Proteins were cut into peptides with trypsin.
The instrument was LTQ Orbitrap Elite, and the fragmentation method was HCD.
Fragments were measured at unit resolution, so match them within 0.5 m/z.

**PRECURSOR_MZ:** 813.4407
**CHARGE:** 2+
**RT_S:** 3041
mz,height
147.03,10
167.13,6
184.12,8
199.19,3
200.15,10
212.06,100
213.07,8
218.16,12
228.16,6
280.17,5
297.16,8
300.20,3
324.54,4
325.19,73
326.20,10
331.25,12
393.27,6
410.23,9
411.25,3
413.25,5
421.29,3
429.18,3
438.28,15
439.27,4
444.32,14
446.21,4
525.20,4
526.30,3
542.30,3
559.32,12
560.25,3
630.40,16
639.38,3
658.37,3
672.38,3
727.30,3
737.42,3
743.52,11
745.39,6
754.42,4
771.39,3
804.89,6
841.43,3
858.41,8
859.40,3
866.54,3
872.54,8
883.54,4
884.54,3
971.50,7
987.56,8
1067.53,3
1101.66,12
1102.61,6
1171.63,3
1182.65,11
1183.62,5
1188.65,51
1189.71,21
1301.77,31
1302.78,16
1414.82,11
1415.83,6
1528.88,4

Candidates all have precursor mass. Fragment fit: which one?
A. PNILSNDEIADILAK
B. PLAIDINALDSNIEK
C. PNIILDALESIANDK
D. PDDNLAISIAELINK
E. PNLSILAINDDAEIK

Pick A, PNILSNDEIADILAK.

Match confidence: very strong
Interpreted peaks: y1 (147.03), a2 (184.12), y2-H2O (200.15), b2 (212.06), y2 (218.16), a3 (297.16), b3 (325.19), y3 (331.25), a4 (410.23), b4-NH3 (421.29), b4 (438.28), b4 M+1 (439.27), y4 (444.32), b5 (525.20), y5 (559.32), y5 M+1 (560.25), y6 (630.40), b6 (639.38), b7-NH3 (737.42), y7 (743.52), b7 (754.42), b8-NH3 (866.54), y8 (872.54), b8 (883.54), y9 (987.56), b10 (1067.53), y10 (1101.66), y10 M+1 (1102.61), y11-NH3 (1171.63), b11 (1182.65), b11 M+1 (1183.62), y11 (1188.65), y11 M+1 (1189.71), y12 (1301.77), y12 M+1 (1302.78), y13 (1414.82), y13 M+1 (1415.83), y14 (1528.88)